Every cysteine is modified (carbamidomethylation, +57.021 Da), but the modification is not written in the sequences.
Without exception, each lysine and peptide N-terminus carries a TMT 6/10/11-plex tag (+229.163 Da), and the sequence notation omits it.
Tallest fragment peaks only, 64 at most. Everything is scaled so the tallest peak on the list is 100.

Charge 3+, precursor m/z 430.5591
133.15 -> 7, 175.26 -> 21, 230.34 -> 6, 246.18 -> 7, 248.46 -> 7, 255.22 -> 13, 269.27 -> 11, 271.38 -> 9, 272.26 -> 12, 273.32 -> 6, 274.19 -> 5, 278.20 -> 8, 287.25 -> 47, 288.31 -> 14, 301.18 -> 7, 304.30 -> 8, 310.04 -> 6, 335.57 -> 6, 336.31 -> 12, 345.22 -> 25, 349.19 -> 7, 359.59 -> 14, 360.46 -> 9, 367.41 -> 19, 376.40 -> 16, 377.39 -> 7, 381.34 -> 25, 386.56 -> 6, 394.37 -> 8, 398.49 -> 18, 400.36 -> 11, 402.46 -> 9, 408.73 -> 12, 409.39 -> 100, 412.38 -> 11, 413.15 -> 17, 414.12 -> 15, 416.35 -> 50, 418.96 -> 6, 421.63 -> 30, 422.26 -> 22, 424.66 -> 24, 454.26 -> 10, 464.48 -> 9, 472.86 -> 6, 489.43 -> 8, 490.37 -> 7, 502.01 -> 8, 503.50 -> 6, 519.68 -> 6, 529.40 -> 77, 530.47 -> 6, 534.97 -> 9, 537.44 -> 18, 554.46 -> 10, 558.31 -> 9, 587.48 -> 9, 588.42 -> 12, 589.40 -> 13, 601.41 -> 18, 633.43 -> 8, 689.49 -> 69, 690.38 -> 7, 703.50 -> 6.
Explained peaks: 175.26 y1 +R, 288.31 y2 +I, 416.35 y3 +Q, 529.40 y4 +I, 689.49 y5 +C, 345.22 y5++, 601.41 b3 +M[+15.9949]SH, 381.34 b4++ +C, 502.01 b6++ +IQ, 558.31 b7++ +I, 424.66 parent-H2O+++, 530.47 y4 iso1, 690.38 y5 iso1
Interpretation: M[+15.9949]SHCIQIR [confident]
Mods: oxidation on M1 | Elemental formula: C50[13C]4H93N16[15N]O15S2 | Precursor mass error: -2.2 ppm | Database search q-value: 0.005 | Neutral mass: 1288.655 Da

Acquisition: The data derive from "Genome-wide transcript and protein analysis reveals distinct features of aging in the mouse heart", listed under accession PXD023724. Taxonomy: Mus musculus. Experimental condition: strain: Diversity Outbred; material: heart; mixed in run: 10 mice of ages 6, 12 and 18 months, both sexes. The peptides result from digestion with trypsin. Mass spectrometer: Orbitrap Fusion. Fragmentation method: CID. Fragment masses are of low resolution, good to about 0.5 m/z.